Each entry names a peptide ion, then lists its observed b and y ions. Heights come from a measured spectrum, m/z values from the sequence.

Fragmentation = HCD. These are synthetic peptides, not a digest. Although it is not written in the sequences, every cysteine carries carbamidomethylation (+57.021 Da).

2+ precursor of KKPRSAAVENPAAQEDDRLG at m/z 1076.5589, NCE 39
189.123	50	y2
257.197	80	b2
345.224	794	y3
460.251	999	y4
510.351	85	b4
541.309	76	b10^2
575.278	131	y5
625.354	42	b12^2
704.321	38	y6
739.457	52	b7
832.380	53	y7
903.417	55	y8
948.464	234	y18^2
967.568	163	b9
982.501	80	b18^2
1071.506	314	y10
1081.611	180	b10
1185.549	109	y11
1314.592	51	y12
1484.698	40	y14

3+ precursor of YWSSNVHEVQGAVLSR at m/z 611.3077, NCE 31
175.119	26	y1
262.151	18	y2
350.150	169	b2
375.235	44	y3
474.303	38	y4
545.341	13	y5
548.299	204	y10^2
597.833	14	y11^2
602.362	116	y6
654.855	43	y12^2
698.371	100	y13^2
730.421	154	y7
741.887	999	y14^2
829.489	166	y8
834.926	178	y15^2
958.532	191	y9
1095.591	142	y10

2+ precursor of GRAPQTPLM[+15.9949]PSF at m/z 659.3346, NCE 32
166.086	135	y1
214.130	52	b2
253.118	313	y2
285.167	61	b3
350.171	999	y3
354.693	110	b7^2
411.235	124	b8^2
484.753	123	b9^2
497.206	85	y4
510.278	145	b5
576.795	17	b11^2
611.326	432	b6
707.343	81	y6
808.391	26	y7
821.463	396	b8
968.498	956	b9

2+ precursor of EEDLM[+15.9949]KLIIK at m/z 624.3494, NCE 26
147.113	999	y1
259.092	206	b2
260.197	930	y2
373.281	253	y3
374.119	220	b3
381.251	21	y6^2
437.793	236	y7^2
438.213	49	b7^2
486.365	193	y4
487.203	60	b4
494.755	70	b8^2
495.307	888	y8^2
559.828	463	y9^2
614.460	349	y5
634.239	139	b5
761.495	389	y6
762.334	67	b6
874.579	215	y7
875.418	348	b7
988.502	698	b8
989.606	435	y8
1101.586	418	b9
1118.649	23	y9

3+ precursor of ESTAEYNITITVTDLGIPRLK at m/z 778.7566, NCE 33
147.113	74	y1
217.082	125	b2
260.197	47	y2
318.130	58	b3
456.287	39	y8^2
506.811	38	y9^2
513.351	904	y4
606.869	135	y11^2
626.435	117	y5
663.411	48	y12^2
683.456	665	y6
713.935	124	y13^2
796.540	602	y7
827.499	93	y15^2
908.400	30	b8
909.030	159	y16^2
911.567	375	y8
973.552	33	y17^2
1009.070	40	y18^2
1012.615	827	y9
1059.594	33	y19^2
1111.683	336	y10
1212.731	999	y11
1325.815	325	y12
1426.863	467	y13
1539.947	46	y14

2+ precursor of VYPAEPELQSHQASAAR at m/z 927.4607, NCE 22
175.119	8	y1
246.156	4	y2
263.139	19	b2
360.192	5	b3
404.225	9	y4
431.229	12	b4
475.262	12	y5
560.271	100	b5
603.321	14	y6
647.829	99	y12^2
712.350	25	y13^2
740.380	13	y7
786.367	7	b7
796.395	999	y15^2
827.412	23	y8
877.926	43	y16^2
899.451	10	b8
955.470	23	y9
1027.510	11	b9
1068.554	13	y10
1114.542	5	b10
1197.597	4	y11
1251.600	8	b11
1294.650	179	y12
1379.659	5	b12
1423.692	18	y13
1450.696	4	b13
1494.729	9	y14
1591.782	23	y15
1679.802	3	b16

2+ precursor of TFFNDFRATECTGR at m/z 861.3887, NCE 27
175.119	106	y1
249.123	66	b2
333.188	39	y3
493.219	125	y4
549.261	999	y9^2
606.775	53	y10^2
622.261	29	y5
723.309	33	y6
794.346	104	y7
810.865	28	y13^2
999.468	28	b8
1100.516	27	b9
1229.559	86	b10
1547.658	69	b13